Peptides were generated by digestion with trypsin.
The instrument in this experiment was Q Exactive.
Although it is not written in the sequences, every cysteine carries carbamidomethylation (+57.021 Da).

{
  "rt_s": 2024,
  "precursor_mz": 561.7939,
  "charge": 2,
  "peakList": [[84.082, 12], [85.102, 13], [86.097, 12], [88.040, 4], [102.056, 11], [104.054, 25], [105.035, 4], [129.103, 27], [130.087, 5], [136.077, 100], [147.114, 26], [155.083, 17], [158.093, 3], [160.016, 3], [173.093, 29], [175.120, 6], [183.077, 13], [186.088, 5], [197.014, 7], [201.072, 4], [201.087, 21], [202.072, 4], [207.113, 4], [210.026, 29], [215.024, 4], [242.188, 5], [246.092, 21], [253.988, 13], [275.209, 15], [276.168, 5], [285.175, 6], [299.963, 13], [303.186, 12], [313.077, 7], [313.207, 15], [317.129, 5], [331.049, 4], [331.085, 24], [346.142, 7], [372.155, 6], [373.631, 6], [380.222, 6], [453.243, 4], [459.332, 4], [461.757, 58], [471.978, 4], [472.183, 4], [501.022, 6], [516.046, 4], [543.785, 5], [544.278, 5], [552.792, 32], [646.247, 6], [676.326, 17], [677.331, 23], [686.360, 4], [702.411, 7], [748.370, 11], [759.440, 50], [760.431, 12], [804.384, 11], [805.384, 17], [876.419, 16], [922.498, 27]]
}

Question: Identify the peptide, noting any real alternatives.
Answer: EAYGNEALKK
Probability correct: 99%

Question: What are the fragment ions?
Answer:
84.082 → K-NH3 immonium
86.097 → L/I immonium
102.056 → a1
129.103 → y1-H2O
130.087 → y1-NH3
136.077 → Y immonium
147.114 → y1
173.093 → a2
183.077 → b2-H2O
201.087 → b2
242.188 → internal LK
275.209 → y2
346.142 → b3-H2O
372.155 → internal GNEA
380.222 → y7 2+
453.243 → y8-NH3 2+
459.332 → y4
461.757 → y8 2+
552.792 → precursor-H2O 2+
646.247 → b6-H2O
702.411 → y6
759.440 → y7
922.498 → y8

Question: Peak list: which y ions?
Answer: y1, y2, y4, y6, y7 and y8.

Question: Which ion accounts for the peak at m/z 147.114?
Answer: The ion observed at m/z 147.114 is y1. It represents the last residue (K), charge 1+.

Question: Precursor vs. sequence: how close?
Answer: Computed m/z 561.7931, giving +1.4 ppm error.